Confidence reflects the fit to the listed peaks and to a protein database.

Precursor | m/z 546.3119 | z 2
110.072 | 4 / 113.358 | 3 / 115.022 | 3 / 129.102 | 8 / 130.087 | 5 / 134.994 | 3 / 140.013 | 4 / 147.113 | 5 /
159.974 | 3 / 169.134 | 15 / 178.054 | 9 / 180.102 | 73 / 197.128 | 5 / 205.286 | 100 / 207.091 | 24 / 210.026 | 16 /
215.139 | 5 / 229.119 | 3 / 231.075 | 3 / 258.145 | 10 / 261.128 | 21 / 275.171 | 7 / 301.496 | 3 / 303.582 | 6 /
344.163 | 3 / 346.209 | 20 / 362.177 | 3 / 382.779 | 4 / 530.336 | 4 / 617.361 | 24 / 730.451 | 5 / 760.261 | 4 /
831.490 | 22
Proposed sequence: IM[Oxidation]TLSALAQK
Assignment confidence: 99%
Not ruled out: none
PTMs: oxidation on M2; Calculated mass: 1090.6056 Da; Matched intensity: 33%; Bond coverage: 7 of 9; Protein: NADH oxidase (PF1532, Q8U0Q3); Protein positions: 393-402; Organism: Pyrococcus furiosus; Neutral mass: 1090.609 Da; Residues the ladder does not order: I1-M2, A6-L7
Peak assignments: 617.361 is y6; 831.490 is y8; 261.128 is b2; 346.209 is y3; 258.145 is y2-NH3; 129.102 is y1-H2O; 275.171 is y2; 730.451 is y7; 147.113 is y1; 130.087 is y1-NH3; 197.128 is b2-CH4SO; 530.336 is y5; 362.177 is b3; 344.163 is b3-H2O

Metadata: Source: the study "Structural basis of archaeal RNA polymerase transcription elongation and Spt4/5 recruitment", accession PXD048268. The sample was taken from Pyrococcus furiosus. Experimental condition: strain: HisOnly; material: His-tag affinity eluate from cell lysate; genotype: plasmid expressing 6xHis-tag only; treatment: pulldown bait: His-tag only (control); time: 12 hours growth; medium: half-strength SME with yeast extract, peptone, pyruvate; setting: 95 °C, anaerobic. The proteins had been digested by trypsin. What were the spectra measured on? Q Exactive HF.